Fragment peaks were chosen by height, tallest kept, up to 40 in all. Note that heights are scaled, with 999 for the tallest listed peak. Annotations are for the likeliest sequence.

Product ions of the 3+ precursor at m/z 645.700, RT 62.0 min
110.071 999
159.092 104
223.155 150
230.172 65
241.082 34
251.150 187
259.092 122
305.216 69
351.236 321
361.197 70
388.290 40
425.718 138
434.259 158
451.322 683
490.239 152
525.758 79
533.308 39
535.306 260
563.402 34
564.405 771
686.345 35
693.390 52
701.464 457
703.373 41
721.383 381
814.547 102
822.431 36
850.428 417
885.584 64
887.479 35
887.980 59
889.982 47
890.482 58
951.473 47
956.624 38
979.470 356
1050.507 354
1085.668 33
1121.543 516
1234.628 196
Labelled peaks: 451.322 = y1 +K[TMTpro] | 564.405 = y2 +L | 701.464 = y3 +H | 351.236 = y3^2 | 814.547 = y4 +L | 885.584 = y5 +A | 956.624 = y6 +A | 1085.668 = y7 +E | 434.259 = b1 +[TMTpro]-E | 535.306 = b2 +T | 721.383 = b3 +W | 850.428 = b4 +E | 979.470 = b5 +E | 1050.507 = b6 +A | 1121.543 = b7 +A | 1234.628 = b8 +L | 686.345 = b9^2 +H | 703.373 = b3-18 | 693.390 = a3 | 822.431 = a4 | 951.473 = a5 | 223.155 = int. LH-28 | 241.082 = int. EE-18 | 251.150 = int. LH | 259.092 = int. EE | 110.071 = imm(H) | 159.092 = imm(W) | 305.216 = intact tag
Hits:
1. [TMTpro]-ETWEEAALHLK[TMTpro]: near certain, 99%
Modified residues: a TMTpro tag on the N-terminus and a TMTpro tag on K11
Molecular formula: C76[13C]14H141N17[15N]4O25
Theoretical neutral mass: 1934.0759 Da
Intensity explained: 90%
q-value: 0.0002
Source protein: Nucleotide triphosphate diphosphatase NUDT15 (NUDT15, Q9NV35)
Taxon: Homo sapiens
Precursor neutral mass: 1934.078 Da

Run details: This one is from Homo sapiens. Sample conditions: material: cells. The proteins underwent trypsin digestion. MS/MS fragmentation: HCD.